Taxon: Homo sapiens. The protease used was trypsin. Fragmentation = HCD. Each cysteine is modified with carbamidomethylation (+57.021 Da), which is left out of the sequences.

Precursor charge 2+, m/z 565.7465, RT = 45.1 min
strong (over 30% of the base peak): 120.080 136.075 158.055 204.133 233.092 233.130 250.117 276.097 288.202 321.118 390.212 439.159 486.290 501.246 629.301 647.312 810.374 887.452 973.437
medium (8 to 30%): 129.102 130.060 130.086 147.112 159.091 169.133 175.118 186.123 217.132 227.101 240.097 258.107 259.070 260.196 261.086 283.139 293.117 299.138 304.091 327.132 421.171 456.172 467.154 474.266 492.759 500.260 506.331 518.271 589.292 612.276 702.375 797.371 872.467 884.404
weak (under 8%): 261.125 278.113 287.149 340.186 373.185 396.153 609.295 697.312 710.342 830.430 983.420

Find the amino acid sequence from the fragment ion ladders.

Taking the precursor at m/z 565.7465 with its charge of 2+, we get a neutral mass of 1129.478 Da.

The y ladder begins at 19.018 (water plus a proton) and is read from the C-terminus:
y1 147.112: +128.094 = K
y2 204.133: +57.021 = G
y3 390.212: +186.079 = W
y4 518.271: +128.059 = Q
y5 647.312: +129.041 = E
y6 810.374: +163.062 = Y
y7 973.437: +163.063 = Y
Final y -> MH+: 157.05 = N with the terminal +43.01

b ladder from the N-terminus, baseline proton = 1.007:
b1 158.055: +157.048 = N with the terminal +43.01
b2 321.118: +163.063 = Y

(+43.01)-NYYEQWGK is the matched peptide, and its calculated mass is 1129.483 Da.

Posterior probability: 99%
Labelled peaks:
* 129.10 = y1-H2O
* 130.06 = a1
* 130.09 = y1-NH3
* 136.08 = imm(Y)
* 147.11 = y1
* 158.06 = b1
* 159.09 = imm(W)
* 186.12 = y2-H2O
* 204.13 = y2
* 240.10 = int EQ-H2O
* 258.11 = int EQ
* 299.14 = int YY-CO
* 304.09 = b2-NH3
* 321.12 = b2
* 327.13 = int YY
* 373.19 = y3-NH3
* 390.21 = y3
* 421.17 = int YEQ
* 456.17 = int YYE
* 467.15 = b3-NH3
* 500.26 = y4-H2O
* 501.25 = y4-NH3
* 518.27 = y4
* 629.30 = y5-H2O
* 647.31 = y5
* 810.37 = y6
* 973.44 = y7